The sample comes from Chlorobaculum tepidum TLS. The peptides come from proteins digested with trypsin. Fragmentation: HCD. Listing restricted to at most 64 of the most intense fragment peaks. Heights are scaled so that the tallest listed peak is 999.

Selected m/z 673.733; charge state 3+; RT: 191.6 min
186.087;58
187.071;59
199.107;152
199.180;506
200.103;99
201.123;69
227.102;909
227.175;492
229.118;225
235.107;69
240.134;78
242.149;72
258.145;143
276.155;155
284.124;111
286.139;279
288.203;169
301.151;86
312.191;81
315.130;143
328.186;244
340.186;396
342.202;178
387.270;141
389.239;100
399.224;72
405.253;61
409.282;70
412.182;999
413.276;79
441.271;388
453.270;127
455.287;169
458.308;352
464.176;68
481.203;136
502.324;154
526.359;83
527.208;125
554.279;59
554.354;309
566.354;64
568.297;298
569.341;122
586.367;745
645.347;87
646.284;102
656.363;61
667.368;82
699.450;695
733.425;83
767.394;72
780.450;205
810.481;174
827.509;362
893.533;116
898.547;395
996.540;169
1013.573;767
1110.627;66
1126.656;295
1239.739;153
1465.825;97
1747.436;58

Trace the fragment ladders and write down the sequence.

The precursor appears at m/z 673.733 with charge 3+; its neutral mass is 2018.177 Da.

The y series is read from the C-terminus and starts from water plus a proton (19.018):
y2 288.203: +269.185 = a gap consistent with L/I + R
y3 387.270: +99.067 = V
y4 458.308: +71.038 = A
y5 586.367: +128.059 = Q
y6 699.450: +113.083 = L/I
y7 827.509: +128.059 = Q
y8 898.547: +71.038 = A
y9 1013.573: +115.026 = D
y10 1126.656: +113.083 = L/I
y11 1239.739: +113.083 = L/I
y13 1465.825: +226.086 = a gap consistent with E + P
Between the last y ion and the whole peptide (MH+): 553.36 = an open gap

Beginning at a proton (1.007), read the b ions from the N-terminus:
b2 227.175: +226.168 = possibly L/I + L/I
b4 455.287: +228.112 = a gap consistent with D + L/I, or E + V, or M + P
b5 554.354: +99.067 = V
b7 780.450: +226.096 = a gap consistent with E + P
b8 893.533: +113.083 = L/I

What the steps support is [gap 226.168][gap 228.112]V[gap 226.096]LLDAQLQAV[gap 269.185]; they leave the rest open. L stands for leucine or isoleucine, which have the same mass.

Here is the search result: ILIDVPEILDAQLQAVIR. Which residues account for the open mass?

IL weighs 226.168, for the gap of 226.168.
ID weighs 228.111, for the gap of 228.112.
PE weighs 226.095, for the gap of 226.096.
IR weighs 269.185, for the gap of 269.185.
Whole peptide: calculated 2018.178 Da, measured 2018.177.

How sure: 99%
Fragment ions: 288.203 = y(2), 387.270 = y(3), 458.308 = y(4), 586.367 = y(5), 699.450 = y(6), 827.509 = y(7), 898.547 = y(8), 1013.573 = y(9), 1126.656 = y(10), 1239.739 = y(11), 1465.825 = y(13), 733.425 = y(13)^2, 227.175 = b(2), 455.287 = b(4), 554.354 = b(5), 780.450 = b(7), 893.533 = b(8), 569.341 = y(5)-17, 810.481 = y(7)-17, 996.540 = y(9)-17, 199.180 = a(2), 526.359 = a(5), 187.071 = internal DA, 199.107 = internal PE-28, 200.103 = internal AQ, 201.123 = internal ID-28, 227.102 = internal PE, 229.118 = internal ID, 242.149 = internal QL, 315.130 = internal DAQ, 328.186 = internal IDV, 340.186 = internal PEI, 342.202 = internal LID, 441.271 = internal LIDV, 453.270 = internal PEIL, 568.297 = internal PEILD